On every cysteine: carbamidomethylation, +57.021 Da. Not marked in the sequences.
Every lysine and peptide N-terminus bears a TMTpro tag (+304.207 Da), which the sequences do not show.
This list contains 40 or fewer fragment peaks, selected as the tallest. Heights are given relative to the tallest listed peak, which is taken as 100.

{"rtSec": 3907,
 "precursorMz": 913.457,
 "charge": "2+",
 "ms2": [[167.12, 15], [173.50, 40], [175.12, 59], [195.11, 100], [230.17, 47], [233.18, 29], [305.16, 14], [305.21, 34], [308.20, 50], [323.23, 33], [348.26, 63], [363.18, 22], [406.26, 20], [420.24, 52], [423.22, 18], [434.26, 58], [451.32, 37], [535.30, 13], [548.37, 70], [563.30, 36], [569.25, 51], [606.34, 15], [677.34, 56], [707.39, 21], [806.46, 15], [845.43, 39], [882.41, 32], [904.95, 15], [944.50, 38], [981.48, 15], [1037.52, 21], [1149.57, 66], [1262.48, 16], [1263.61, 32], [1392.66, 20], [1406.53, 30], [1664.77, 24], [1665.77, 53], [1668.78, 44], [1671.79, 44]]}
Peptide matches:
1) EENPAVLAESCFR (0.99)
Molecular formula: C72[13C]7H125N19[15N]2O26S
Monoisotopic mass: 1824.9001 Da
Bond coverage: 7 of 12
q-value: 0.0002
Source protein: EFR3 homolog A (Efr3a, A0ABK0LXL3)
Residues: 254-266
Organism: Rattus norvegicus
Peak assignments: y1 at 175.12; y2-NH3 at 305.16; cleaved tag at 305.21; a1 at 406.26; b1 at 434.26; a2 at 535.30; b2 at 563.30; y4 at 569.25; b3 at 677.34; b5 at 845.43; y7 at 882.41; precursor-NH3++ at 904.95; b6 at 944.50; y8 at 981.48; y10 at 1149.57; y11 at 1263.61; y12 at 1392.66

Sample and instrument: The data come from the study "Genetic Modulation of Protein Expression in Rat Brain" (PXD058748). The sample was prepared from Rattus norvegicus. Experimental condition: material: whole brain. The protease used was trypsin. Acquired on Orbitrap Fusion with HCD.